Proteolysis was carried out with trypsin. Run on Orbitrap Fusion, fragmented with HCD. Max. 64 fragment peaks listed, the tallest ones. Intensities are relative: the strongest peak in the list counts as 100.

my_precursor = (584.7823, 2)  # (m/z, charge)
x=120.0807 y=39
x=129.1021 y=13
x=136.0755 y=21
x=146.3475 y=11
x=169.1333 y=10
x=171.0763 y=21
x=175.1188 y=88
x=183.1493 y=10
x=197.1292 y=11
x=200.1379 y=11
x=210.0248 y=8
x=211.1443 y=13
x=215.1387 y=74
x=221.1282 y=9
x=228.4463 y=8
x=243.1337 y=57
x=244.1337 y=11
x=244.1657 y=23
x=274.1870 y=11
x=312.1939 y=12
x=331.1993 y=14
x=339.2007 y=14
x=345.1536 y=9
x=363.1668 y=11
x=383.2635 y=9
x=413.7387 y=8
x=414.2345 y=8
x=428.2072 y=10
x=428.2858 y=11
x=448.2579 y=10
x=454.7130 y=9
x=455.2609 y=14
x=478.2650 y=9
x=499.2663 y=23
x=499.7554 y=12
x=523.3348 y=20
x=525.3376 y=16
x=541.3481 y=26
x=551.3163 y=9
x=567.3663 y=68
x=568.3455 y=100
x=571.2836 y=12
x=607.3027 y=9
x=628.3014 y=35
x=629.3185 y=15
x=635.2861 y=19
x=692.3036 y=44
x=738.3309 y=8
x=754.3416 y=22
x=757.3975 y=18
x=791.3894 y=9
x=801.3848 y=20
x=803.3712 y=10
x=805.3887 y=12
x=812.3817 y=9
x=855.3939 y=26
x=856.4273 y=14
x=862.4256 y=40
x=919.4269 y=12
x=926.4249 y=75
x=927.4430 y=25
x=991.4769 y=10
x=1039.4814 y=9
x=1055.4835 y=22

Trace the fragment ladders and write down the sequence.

Given a precursor m/z of 584.7823 and a charge of 2+, the neutral mass equals 1167.550 Da.

Here is the y series, read from the C-terminus and starting from water plus a proton (19.018):
y2 244.1657: +225.1479 = maybe K + P; order not shown
y3 331.1993: +87.0336 = S
y4 478.2650: +147.0657 = F
y5 607.3027: +129.0377 = E
y6 754.3416: +147.0389 = M(+15.99)
y7 855.3939: +101.0523 = T
y8 926.4249: +71.0310 = A
y9 1055.4835: +129.0586 = E
Remaining mass between the last y ion and MH+: 113.07 = L/I

Putting the steps together: LEATM(+15.99)EFS<225.1479>. This is not a full sequence. Read L as L or I.

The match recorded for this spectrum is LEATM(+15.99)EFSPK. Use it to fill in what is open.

PK accounts for the 225.1479 gap (calc. 225.148).
The peptide's calculated mass is 1167.548 Da.

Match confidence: very high
Marked peaks: 244.1657 y2, 331.1993 y3, 478.2650 y4, 607.3027 y5, 754.3416 y6, 855.3939 y7, 428.2072 y7(2+), 926.4249 y8, 1055.4835 y9, 243.1337 b2, 129.1021 y1-H2O, 791.3894 y7-CH4SO, 862.4256 y8-CH4SO, 454.7130 y8-H2O(2+), 991.4769 y9-CH4SO, 215.1387 a2, 120.0807 imm(F)